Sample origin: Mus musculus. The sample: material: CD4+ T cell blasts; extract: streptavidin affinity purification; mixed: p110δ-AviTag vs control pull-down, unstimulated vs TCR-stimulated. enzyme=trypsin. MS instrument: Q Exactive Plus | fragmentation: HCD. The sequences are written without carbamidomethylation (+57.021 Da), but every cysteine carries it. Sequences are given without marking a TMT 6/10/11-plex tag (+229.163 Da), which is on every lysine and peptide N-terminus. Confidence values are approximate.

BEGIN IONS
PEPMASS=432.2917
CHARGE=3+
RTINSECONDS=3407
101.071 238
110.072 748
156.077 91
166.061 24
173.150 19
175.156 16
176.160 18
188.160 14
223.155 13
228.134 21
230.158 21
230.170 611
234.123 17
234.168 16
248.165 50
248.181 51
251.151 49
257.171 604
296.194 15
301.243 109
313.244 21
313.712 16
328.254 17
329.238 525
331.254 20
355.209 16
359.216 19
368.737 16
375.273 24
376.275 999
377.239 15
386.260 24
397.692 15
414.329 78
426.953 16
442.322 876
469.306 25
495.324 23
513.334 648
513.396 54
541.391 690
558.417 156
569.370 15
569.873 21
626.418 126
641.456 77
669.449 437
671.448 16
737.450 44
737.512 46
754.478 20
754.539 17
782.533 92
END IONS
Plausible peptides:
1. VIVQLHK	0.99
Modified residues: only the fixed ones
Formula: C55[13C]8H109N13[15N]2O13
Calculated monoisotopic mass: 1293.8538 Da
Mass error: -0.4 ppm
Matched intensity: 90%
Backbone bonds with an ion: 6 of 6
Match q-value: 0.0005
Protein: Protein zer-1 homolog (Zer1, Q80ZJ6)
Protein positions: 241-247
Measured neutral mass: 1293.853 Da
Order not fixed by the main ion series: none
Peak assignments:
Q immonium	101.071
H immonium	110.072
int. LH-CO	223.155
int. VQ	228.134
cleaved tag	230.170
int. LH	251.151
y2 2+	257.171
a1	301.243
y3 2+	313.712
b1	329.238
y1	376.275
a2	414.329
b2	442.322
y2-H2O	495.324
y2	513.334
a3	513.396
b3	541.391
y3	626.418
a4	641.456
b4	669.449
y4-NH3	737.450
y4	754.478
a5	754.539
b5	782.533